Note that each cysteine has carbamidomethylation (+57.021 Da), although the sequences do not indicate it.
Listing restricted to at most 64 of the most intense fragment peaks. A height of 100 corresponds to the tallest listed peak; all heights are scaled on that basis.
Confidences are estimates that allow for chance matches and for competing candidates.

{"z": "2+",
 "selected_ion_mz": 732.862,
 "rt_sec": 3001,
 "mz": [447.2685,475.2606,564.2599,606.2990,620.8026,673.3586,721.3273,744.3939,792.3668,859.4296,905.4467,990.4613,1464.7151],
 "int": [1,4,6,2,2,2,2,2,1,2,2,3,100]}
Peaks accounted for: [(673.3586, "y_6"), (744.3939, "y_7"), (859.4296, "y_8"), (990.4613, "y_9"), (564.2599, "y_10^2"), (620.8026, "y_11^2"), (475.2606, "b_4"), (606.2990, "b_5"), (721.3273, "b_6"), (792.3668, "b_7"), (905.4467, "b_8"), (447.2685, "a_4"), (1464.7151, "parent")]
Top candidate: [Gln->pyro-Glu]-QIIHMDAIQAEGR
Probability: 99%
PTMs: cyclisation to pyroglutamate on the N-terminus
Calculated mass: 1463.7191 Da
Residues the ladder does not order: Q1-I2, Q9-R13

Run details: Digestion of the proteins employed trypsin.